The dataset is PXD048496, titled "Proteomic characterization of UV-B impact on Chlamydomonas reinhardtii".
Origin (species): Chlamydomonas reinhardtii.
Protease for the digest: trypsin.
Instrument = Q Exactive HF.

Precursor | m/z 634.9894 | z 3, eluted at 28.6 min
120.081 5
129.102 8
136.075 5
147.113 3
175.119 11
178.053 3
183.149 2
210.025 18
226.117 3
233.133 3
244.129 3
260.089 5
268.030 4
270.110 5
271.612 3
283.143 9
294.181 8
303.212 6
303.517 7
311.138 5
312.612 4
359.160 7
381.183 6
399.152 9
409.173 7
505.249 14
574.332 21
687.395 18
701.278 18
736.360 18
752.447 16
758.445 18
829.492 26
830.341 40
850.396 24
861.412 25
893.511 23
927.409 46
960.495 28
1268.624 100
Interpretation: STDKPGEDPFAALAAEKR (prob. 0.90)
Explained intensity: 34% | Backbone bonds with an ion: 8 of 17 | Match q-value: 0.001 | Taxon: Chlamydomonas reinhardtii | Order taken from the database: S1-D8, A12-L13
Peak annotations:
  927.409 b(9)
  830.341 b(8)
  829.492 y(8)
  574.332 y(5)
  758.445 y(7)
  736.360 b(15)++
  175.119 y(1)
  399.152 int(PGED)
  303.212 y(2)
  120.081 immonium F